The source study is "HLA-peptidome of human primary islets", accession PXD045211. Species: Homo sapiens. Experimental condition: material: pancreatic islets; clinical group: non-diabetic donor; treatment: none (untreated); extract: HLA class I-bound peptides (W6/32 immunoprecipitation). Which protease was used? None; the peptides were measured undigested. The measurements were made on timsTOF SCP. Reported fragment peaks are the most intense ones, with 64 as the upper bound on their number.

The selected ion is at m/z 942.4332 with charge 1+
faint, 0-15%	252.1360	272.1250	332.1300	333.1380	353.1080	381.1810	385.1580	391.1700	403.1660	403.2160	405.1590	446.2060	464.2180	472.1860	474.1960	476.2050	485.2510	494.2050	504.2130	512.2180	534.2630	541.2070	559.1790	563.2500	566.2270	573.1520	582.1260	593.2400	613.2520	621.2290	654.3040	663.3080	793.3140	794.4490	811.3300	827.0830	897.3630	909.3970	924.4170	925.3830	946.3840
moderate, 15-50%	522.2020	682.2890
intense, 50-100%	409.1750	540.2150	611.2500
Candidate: [-17.0265]-QPAEMAAEL
Estimated probability: 99%
Calculated monoisotopic mass: 941.4164 Da; Mass error: +10.1 ppm; Source protein: Pleckstrin homology domain-containing family J member 1 (PLEKHJ1, Q9NW61); Location: 14-22
Peak assignments:
252.14 a3
272.13 internal AAE
332.13 internal AEM
333.14 internal AEM iso1
381.18 a4
391.17 b4-H2O
403.17 internal AEMA
403.22 y4
409.18 b4
512.22 a5
522.20 b5-H2O
534.26 y5
540.22 b5
593.24 b6-H2O
611.25 b6
654.30 a7
663.31 y6
682.29 b7
793.31 b8-H2O
811.33 b8
924.42 p-H2O
925.38 p-NH3